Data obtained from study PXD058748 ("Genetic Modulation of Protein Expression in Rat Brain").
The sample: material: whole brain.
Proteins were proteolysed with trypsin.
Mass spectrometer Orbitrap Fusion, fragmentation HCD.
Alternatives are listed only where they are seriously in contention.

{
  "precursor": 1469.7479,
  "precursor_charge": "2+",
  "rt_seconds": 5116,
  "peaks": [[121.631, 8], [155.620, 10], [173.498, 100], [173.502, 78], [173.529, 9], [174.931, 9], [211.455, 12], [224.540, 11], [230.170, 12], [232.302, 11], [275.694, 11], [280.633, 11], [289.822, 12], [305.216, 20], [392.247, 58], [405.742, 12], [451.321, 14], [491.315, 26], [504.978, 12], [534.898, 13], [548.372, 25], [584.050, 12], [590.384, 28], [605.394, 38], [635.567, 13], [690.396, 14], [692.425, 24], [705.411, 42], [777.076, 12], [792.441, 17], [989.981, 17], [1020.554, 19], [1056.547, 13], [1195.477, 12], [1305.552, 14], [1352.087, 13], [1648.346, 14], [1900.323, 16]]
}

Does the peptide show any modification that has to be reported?
Yes. To be listed: a TMTpro tag on the N-terminus, oxidation on M11 and a TMTpro tag on K21.

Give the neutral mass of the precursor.
In daltons, 2937.481, from (m/z − 1.00728) × 2.

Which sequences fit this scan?
[TMTpro]-SVVDSLDIESM[Oxidation]TIEDEYSGPK[TMTpro]
Probability: 0.90

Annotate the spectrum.
305.216	cleaved tag
392.247	b1
451.321	y1
491.315	b2
548.372	y2
590.384	b3
605.394	y3
692.425	y4
705.411	b4
792.441	b5
1020.554	b7

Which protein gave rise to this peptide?
Serine/threonine-protein phosphatase 5 (Ppp5c, P53042), residues 160 to 180 (not unique: other genes encoding it, 1).

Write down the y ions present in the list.
y1, y2, y3 and y4.

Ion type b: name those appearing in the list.
b1, b2, b3, b4, b5 and b7.